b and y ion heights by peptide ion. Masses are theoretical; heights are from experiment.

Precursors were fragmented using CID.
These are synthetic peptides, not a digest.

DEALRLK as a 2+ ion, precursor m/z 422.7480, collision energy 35
147.113 [6.0] y1
245.077 [52.0] b2
260.197 [6.0] y2
300.713 [30.0] y5^2
316.114 [19.0] b3
365.235 [63.0] y6^2
416.298 [19.0] y3
429.198 [1.0] b4
529.382 [42.0] y4
585.299 [12.0] b5
600.419 [100.0] y5
698.383 [19.0] b6

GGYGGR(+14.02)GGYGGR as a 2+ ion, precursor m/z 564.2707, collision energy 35
175.119 [11.0] y1
232.140 [3.0] y2
278.114 [12.0] b3
281.640 [2.0] b6^2
283.638 [4.0] y6^2
289.162 [11.0] y3
335.135 [12.0] b4
338.662 [2.0] b8^2
368.696 [8.0] y7^2
392.156 [23.0] b5
397.207 [11.0] y8^2
420.193 [2.0] b9^2
425.718 [14.0] y9^2
448.704 [4.0] b10^2
452.225 [14.0] y4
477.215 [100.0] b11^2
507.249 [30.0] y10^2
509.247 [32.0] y5
535.760 [81.0] y11^2
566.268 [20.0] y6
619.295 [11.0] b7
676.316 [18.0] b8
736.385 [1.0] y7
793.406 [4.0] y8
839.379 [39.0] b9
850.428 [3.0] y9
896.401 [31.0] b10
953.422 [69.0] b11

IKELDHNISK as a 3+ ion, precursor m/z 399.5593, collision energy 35
147.113 [7.5] y1
234.145 [7.5] y2
242.186 [15.1] b2
299.669 [25.8] y5^2
300.174 [7.5] b5^2
347.229 [9.7] y3
357.182 [6.5] y6^2
368.703 [10.8] b6^2
371.229 [6.5] b3
413.725 [10.8] y7^2
425.725 [8.6] b7^2
461.272 [24.7] y4
478.246 [100.0] y8^2
482.267 [7.5] b8^2
484.313 [2.1] b4
525.783 [19.4] b9^2
542.293 [83.9] y9^2
598.331 [8.6] y5
599.340 [9.7] b5
713.358 [4.3] y6
826.442 [2.1] y7
850.442 [2.1] b7
955.484 [2.1] y8

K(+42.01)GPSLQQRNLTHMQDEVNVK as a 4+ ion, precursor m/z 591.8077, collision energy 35
228.134 [5.0] b2
360.224 [1.0] y3
459.293 [3.0] y4
468.257 [2.0] b12^3
481.734 [3.0] y8^2
525.303 [1.0] b5
528.603 [1.0] y13^3
550.264 [1.0] y9^2
554.623 [2.0] b14^3
571.290 [2.0] y14^3
582.828 [8.0] b10^2
613.976 [3.0] y15^3
635.979 [3.0] b16^3
651.671 [2.0] y16^3
669.002 [1.0] b17^3
680.681 [4.0] y17^3
701.881 [4.0] b12^2
703.362 [3.0] y6
707.016 [10.0] b18^3
713.032 [100.0] y18^3
714.351 [3.0] y12^2
732.039 [37.0] y19^3
767.401 [1.0] b13^2
831.421 [3.0] y7
953.465 [3.0] b16^2
962.461 [2.0] y8
1003.000 [1.0] b17^2
1060.021 [3.0] b18^2

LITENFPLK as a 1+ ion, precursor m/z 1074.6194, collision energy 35
328.223 [5.0] b3
357.250 [79.0] y3
457.266 [6.0] b4
504.318 [77.0] y4
571.309 [15.0] b5
618.361 [91.0] y5
718.377 [76.0] b6
747.404 [33.0] y6
815.430 [21.0] b7
848.451 [100.0] y7
928.514 [62.0] b8
961.535 [7.0] y8